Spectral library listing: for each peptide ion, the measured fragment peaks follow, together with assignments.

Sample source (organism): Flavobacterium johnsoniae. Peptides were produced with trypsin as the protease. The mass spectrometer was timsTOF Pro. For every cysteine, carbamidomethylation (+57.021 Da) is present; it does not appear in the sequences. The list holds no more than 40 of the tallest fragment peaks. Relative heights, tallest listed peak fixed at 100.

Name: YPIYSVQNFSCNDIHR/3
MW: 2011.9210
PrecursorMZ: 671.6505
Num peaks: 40
262.120 6 int NF
312.175 5 y2
374.208 6 b3
521.236 7
524.736 4 y8++
540.285 7 y4
611.955 10
624.310 6 b5
645.786 6 y10++
647.285 5
654.331 19 y5
660.308 4
663.269 4
666.306 13
705.373 7 b6-H2O
723.380 6 b6
741.356 4
803.412 5
812.369 11
814.361 28 y6
821.376 4
851.431 10 b7
901.400 36 y7
955.264 4
965.471 27 b8
1048.465 5 y8
1067.518 6
1083.585 7
1162.501 19 y9
1164.423 7
1181.532 5
1210.876 8
1272.566 5 y10-H2O
1477.699 9
1639.740 58 y13
1735.800 11 y14-NH3
1752.824 19 y14
1848.867 32
1849.862 76 y15
2012.957 100
How sure: firm

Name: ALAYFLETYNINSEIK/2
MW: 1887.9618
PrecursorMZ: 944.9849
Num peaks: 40
244.160 9
256.167 10 b3
419.224 11 b4
476.275 9 y4
488.324 11
493.279 15
495.242 22
512.254 11
521.277 12
538.299 20 a5
554.257 8
566.292 36 b5
575.282 11
590.314 9 y5
609.264 15
674.406 8
679.378 33 b6
722.369 13
749.379 11
793.386 13
808.433 9 b7
817.442 25 y7
873.929 8
909.447 14
919.481 9
947.501 12
969.509 9
980.497 34 y8
982.501 14
1081.557 24 y9
1149.569 16
1210.593 47 y10
1214.619 11
1303.695 16
1323.686 33 y11
1705.862 12
1869.941 41
1887.959 46
1889.973 100
2201.036 10
How sure: firm